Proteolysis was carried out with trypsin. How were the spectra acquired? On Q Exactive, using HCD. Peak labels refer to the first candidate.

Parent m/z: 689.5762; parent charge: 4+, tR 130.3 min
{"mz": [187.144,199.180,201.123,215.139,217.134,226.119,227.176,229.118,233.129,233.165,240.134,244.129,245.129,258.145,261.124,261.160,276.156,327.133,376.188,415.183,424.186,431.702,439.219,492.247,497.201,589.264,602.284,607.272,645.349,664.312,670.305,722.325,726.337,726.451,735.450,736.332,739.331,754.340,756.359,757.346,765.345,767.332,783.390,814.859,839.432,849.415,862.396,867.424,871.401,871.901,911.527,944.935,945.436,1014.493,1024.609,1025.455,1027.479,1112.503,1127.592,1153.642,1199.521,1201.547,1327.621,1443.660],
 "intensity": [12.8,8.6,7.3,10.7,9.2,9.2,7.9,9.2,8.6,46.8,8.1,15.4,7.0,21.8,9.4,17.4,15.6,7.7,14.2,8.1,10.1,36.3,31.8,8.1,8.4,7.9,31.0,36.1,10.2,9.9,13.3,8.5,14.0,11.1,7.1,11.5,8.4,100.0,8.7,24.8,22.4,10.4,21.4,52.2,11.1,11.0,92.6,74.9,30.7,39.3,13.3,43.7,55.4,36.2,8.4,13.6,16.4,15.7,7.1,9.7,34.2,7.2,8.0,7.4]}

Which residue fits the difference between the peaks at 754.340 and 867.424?
A difference of 113.084 is observed; it matches leucine or isoleucine (L/I), residue mass 113.084.

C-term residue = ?
That is lysine (K).

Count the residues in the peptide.
Peptide length = 22 residues.

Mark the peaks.
int ID-CO: 201.123
int ID: 229.118
int YP-CO: 233.129
int FI-CO: 233.165
b2-H2O: 240.134
int DK: 244.129
b2: 258.145
int YP: 261.124
int FI: 261.160
y2: 276.156
int YY: 327.133
int DFI: 376.188
int IDAD: 415.183
int YPY: 424.186
y6 2+: 431.702
y3: 439.219
b4: 492.247
int SFDF: 497.201
b5-H2O: 589.264
y4: 602.284
b5: 607.272
y10 2+: 664.312
b6-H2O: 736.332
b6: 754.340
y12 2+: 757.346
y5: 765.345
y13 2+: 814.859
a7: 839.432
b7-H2O: 849.415
y6: 862.396
b7: 867.424
y14 2+: 871.401
y14 2+ isotope: 871.901
y15 2+: 944.935
y15 2+ isotope: 945.436
b8: 1014.493
y7: 1025.455
y8: 1112.503
y9: 1199.521
y10: 1327.621

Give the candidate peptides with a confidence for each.
KESFDFIFIDADKSSYPYYYEK (0.99)

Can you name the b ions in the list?
b2, b4, b5, b6, b7 and b8.